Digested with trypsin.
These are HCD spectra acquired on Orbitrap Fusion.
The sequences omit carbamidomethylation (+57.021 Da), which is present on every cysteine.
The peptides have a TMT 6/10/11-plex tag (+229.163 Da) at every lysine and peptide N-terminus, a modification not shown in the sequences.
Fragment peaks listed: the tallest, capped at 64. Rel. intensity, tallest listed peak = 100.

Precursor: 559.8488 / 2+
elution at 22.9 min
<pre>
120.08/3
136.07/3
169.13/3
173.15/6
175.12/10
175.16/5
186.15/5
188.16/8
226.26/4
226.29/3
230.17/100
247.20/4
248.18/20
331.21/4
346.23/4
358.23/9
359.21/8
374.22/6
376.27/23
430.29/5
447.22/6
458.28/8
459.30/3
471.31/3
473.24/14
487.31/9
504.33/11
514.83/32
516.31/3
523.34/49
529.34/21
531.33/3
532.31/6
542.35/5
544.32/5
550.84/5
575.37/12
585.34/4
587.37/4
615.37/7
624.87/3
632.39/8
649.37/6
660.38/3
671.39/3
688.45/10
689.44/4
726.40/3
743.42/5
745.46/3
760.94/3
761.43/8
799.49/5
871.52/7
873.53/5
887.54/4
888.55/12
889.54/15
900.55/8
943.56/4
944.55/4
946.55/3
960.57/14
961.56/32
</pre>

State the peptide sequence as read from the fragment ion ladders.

The precursor's neutral mass is 1117.683 Da, given m/z 559.8488 and charge 2+.

The y ions, taken from the C-terminus, build up from water plus a proton (19.018):
y1 376.27: +357.25 = K(+229.16)
y2 504.33: +128.06 = Q
y3 575.37: +71.04 = A
y4 632.39: +57.02 = G
y5 745.46: +113.07 = L/I
Remainder from the last y ion to MH+: 373.23 = a mass that would fit G + S, after taking off the terminal +229.16

Start at 1.007 (a proton) and follow the b series from the N-terminus:
b2 374.22: +373.21 = a mass that would fit G + S, after taking off the terminal +229.16
b3 487.31: +113.09 = L/I
b4 544.32: +57.01 = G
b5 615.37: +71.05 = A
b6 743.42: +128.05 = Q
From the final b ion to the whole peptide (MH+ minus water): 357.26 = K(+229.16)

That gives [373.21]LGAQK; these steps do not settle the rest. Read L as L or I.

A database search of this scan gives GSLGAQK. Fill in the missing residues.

[TMT6plex]-GS accounts for the 373.21 gap (calc. 373.216).
The whole peptide comes to 1117.686 Da, against 1117.683 measured.

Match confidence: almost certain
Fragment assignments:
- 230.17: cleaved tag
- 346.23: a2
- 374.22: b2
- 376.27: y1
- 459.30: a3
- 487.31: b3
- 504.33: y2
- 544.32: b4
- 550.84: parent-H2O^2
- 575.37: y3
- 587.37: a5
- 615.37: b5
- 632.39: y4
- 726.40: b6-NH3
- 743.42: b6
- 745.46: y5